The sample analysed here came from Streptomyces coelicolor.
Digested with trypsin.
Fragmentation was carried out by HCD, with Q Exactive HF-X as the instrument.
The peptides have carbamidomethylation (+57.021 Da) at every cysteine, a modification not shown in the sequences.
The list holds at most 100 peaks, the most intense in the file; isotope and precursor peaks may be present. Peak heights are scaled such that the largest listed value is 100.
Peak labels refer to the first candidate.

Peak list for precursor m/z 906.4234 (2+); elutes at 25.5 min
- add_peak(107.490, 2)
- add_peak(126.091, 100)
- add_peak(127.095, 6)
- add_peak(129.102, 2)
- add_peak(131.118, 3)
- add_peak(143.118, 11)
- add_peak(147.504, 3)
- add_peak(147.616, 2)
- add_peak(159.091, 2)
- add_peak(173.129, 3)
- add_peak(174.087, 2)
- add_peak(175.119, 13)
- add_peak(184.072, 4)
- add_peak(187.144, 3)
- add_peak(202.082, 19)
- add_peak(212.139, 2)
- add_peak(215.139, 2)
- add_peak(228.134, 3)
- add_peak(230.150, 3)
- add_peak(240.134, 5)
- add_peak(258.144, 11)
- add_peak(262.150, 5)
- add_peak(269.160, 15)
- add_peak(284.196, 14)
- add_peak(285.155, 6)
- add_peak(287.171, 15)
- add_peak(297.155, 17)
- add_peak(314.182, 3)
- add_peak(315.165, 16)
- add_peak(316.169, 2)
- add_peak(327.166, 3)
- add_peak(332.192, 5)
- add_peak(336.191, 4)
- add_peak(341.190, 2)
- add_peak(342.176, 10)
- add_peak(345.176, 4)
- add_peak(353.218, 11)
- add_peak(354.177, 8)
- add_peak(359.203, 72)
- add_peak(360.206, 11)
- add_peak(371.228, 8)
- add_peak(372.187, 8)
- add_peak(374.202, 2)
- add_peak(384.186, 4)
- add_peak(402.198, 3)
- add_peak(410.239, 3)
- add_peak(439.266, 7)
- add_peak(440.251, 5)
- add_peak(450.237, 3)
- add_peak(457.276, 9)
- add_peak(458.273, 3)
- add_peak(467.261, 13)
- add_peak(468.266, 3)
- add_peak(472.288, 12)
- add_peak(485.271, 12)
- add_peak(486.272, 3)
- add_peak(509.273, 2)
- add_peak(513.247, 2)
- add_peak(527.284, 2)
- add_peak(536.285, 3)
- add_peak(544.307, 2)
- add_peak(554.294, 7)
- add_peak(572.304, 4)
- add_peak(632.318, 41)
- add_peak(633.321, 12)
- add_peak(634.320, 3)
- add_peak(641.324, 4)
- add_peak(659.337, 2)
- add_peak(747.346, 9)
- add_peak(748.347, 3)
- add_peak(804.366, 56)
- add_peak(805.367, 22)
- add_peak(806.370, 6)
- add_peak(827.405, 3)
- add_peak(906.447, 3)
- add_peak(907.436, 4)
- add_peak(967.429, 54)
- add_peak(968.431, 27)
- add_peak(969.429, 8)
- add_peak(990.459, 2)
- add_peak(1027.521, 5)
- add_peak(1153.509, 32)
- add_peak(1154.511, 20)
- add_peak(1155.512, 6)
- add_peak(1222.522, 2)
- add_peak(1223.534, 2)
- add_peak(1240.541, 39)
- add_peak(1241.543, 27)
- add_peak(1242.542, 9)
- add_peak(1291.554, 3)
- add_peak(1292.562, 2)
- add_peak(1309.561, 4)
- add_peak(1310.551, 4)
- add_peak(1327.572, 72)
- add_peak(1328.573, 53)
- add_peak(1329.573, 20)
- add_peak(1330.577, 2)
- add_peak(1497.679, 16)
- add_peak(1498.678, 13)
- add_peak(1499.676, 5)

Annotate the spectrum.
K(ac)-NH3 immonium 126.091; y3 359.203; y11 1327.572; y7 804.366; y8 967.429; y11 M+1 1328.573; y5 632.318; y10 1240.541; y9 1153.509; y8 M+1 968.431; y10 M+1 1241.543; y7 M+1 805.367; y11 M+2 1329.573; y9 M+1 1154.511; b3 202.082; b4-H2O 297.155; b4 315.165; y12 1497.679; a4 287.171; int. LK[+42.0106] 284.196; b5-H2O 467.261; y1 175.119; y12 M+1 1498.678; y5 M+1 633.321; y4 472.288; b5 485.271; int. K[+42.0106]S 258.144; y3 M+1 360.206; K(ac) immonium 143.118; int. SLK[+42.0106]-H2O 353.218; y3-NH3 342.176; a5 457.276; y10 M+2 1242.542; y6 747.346; int. SLK[+42.0106] 371.228; y8 M+2 969.429; b6-H2O 554.294; y9 M+2 1155.512; K(ac)-NH3 immonium M+1 127.095; y7 M+2 806.370; y12 M+2 1499.676; int. K[+42.0106]S-H2O 240.134; y2 262.150; b3-H2O 184.072; int. K[+42.0106]SS 345.176; y11-H2O 1309.561; b7-H2O 641.324; b6 572.304; int. K[+42.0106]SS-H2O 327.166; b5-H2O M+1 468.266; y6 M+1 748.347; int. K[+42.0106]S-CO 230.150; b8-H2O 827.405; y5 M+2 634.320; b5 M+1 486.272; y10-H2O M+1 1223.534; b7 659.337; y3-H2O 341.190; y11 M+3 1330.577; b9-H2O 990.459; a3 174.087; b4 M+1 316.169; W immonium 159.091; a6 544.307; y10-H2O 1222.522

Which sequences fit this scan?
GGSLK[+42.0106]SSWYGDCLPSR
Est. probability: 0.99